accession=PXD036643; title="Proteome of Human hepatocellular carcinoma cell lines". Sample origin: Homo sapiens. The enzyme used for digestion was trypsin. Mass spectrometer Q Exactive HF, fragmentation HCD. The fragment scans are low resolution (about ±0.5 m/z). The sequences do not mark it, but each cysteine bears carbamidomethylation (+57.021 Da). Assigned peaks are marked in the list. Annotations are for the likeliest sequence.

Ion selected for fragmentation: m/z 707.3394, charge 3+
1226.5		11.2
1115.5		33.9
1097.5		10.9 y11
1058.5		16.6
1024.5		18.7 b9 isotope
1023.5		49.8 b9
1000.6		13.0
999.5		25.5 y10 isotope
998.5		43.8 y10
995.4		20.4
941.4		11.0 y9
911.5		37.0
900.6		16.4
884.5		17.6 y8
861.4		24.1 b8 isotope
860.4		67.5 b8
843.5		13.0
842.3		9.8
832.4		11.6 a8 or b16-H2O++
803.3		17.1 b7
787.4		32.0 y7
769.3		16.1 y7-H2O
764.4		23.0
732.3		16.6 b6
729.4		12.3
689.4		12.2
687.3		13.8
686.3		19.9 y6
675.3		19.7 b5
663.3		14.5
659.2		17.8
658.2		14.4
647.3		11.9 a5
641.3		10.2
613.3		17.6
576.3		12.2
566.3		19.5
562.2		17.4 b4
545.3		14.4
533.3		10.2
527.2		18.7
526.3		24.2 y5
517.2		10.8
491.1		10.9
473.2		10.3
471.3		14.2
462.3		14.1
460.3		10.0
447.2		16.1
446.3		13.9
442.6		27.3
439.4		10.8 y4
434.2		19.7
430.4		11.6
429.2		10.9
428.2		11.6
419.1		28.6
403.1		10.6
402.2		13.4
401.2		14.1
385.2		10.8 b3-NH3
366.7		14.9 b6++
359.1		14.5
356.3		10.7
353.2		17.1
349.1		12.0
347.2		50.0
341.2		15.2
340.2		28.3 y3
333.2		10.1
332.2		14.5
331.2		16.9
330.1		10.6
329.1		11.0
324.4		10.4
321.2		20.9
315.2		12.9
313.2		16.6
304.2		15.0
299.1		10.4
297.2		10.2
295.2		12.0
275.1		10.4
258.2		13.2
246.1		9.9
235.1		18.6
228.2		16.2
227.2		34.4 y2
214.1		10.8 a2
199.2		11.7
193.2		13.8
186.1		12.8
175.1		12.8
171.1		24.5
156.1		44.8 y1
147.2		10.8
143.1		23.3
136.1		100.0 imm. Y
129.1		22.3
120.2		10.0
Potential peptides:
  KICCIGAGYVGGPTCSVIAH, 0.99
Chemical formula: C90H146N26O27S3 | Theoretical neutral mass: 2119.0013 Da | Intensity explained: 39% | Cleavages seen: 16 of 19 | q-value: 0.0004 | Protein: UDP-glucose 6-dehydrogenase (UGDH, O60701) | Precursor neutral mass: 2118.996 Da | Peptide ends: one end was not made by the enzyme | Order not shown by the fragments: K1-C4